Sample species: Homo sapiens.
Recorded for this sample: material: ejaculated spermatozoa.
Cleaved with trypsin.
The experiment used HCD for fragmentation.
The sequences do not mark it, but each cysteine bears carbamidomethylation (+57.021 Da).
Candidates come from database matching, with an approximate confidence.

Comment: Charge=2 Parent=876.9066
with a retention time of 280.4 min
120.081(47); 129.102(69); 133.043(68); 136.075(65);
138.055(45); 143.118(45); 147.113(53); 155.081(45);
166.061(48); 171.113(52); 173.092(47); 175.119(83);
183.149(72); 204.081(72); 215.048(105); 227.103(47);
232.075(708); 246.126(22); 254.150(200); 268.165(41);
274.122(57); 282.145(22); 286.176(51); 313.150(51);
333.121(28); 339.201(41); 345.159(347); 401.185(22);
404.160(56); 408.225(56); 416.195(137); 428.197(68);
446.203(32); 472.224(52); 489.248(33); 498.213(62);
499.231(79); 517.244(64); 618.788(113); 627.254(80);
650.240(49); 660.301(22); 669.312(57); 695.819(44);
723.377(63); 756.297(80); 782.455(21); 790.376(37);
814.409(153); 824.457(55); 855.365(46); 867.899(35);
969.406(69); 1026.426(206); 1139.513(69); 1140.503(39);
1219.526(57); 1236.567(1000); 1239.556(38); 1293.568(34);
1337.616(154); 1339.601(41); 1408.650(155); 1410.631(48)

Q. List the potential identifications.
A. ACIATPLGNVEECYR (prob. 0.99)

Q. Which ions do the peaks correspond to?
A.
| m/z | ion |
|---|---|
| 175.12 | y1 |
| 498.21 | y3 |
| 627.25 | y4 |
| 756.30 | y5 |
| 855.37 | y6 |
| 969.41 | y7 |
| 1026.43 | y8 |
| 1139.51 | y9 |
| 1236.57 | y10 |
| 618.79 | y10^2 |
| 1337.62 | y11 |
| 669.31 | y11^2 |
| 1408.65 | y12 |
| 232.08 | b2 |
| 345.16 | b3 |
| 416.20 | b4 |
| 517.24 | b5 |
| 660.30 | y11-H2O^2 |
| 695.82 | y12-H2O^2 |
| 499.23 | b5-H2O |
| 204.08 | a2 |
| 489.25 | a5 |
| 867.90 | parent-H2O^2 |
| 143.12 | internal-LG-CO |
| 155.08 | internal-AT-H2O |
| 171.11 | internal-LG |
| 173.09 | internal-AT |
| 246.13 | internal-CI-CO |
| 268.17 | internal-PLG |
| 274.12 | internal-CI |
| 286.18 | internal-IAT |
| 446.20 | internal-CIAT |
| 133.04 | Imm-C(cam) |
| 136.08 | Imm-Y |

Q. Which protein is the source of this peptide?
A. Cilia- and flagella-associated protein 119 (CFAP119, A1A4V9), residues 154 to 168.

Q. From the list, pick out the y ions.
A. y1, y3, y4, y5, y6, y7, y8, y9, y10, y11 and y12.

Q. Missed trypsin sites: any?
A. Missed cleavages: none.

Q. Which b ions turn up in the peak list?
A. b2, b3, b4 and b5.